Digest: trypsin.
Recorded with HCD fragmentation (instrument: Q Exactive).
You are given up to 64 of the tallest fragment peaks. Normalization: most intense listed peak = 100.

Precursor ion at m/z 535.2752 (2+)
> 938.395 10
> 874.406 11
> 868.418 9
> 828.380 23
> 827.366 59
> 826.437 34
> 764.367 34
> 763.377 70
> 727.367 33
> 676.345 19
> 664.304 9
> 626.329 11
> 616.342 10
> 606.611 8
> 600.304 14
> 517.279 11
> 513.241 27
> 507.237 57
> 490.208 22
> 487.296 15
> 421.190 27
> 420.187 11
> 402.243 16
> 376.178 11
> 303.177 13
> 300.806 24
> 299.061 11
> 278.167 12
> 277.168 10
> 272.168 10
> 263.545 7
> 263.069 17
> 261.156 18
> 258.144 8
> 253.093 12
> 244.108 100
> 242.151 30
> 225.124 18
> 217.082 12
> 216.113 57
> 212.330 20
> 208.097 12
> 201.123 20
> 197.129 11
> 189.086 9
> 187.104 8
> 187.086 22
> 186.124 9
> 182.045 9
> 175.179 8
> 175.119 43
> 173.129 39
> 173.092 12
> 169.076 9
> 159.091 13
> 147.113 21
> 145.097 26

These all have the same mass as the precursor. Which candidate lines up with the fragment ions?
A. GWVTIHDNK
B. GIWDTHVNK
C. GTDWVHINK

Choice A (GWVTIHDNK).

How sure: confident
Peak labels: {"147.113": "y1+", "261.156": "y2+", "376.178": "y3+", "513.241": "y4+", "626.329": "y5+", "727.367": "y6+", "826.437": "y7+", "244.108": "b2+", "676.345": "b6-H2O+", "216.113": "a2+", "159.091": "W immonium"}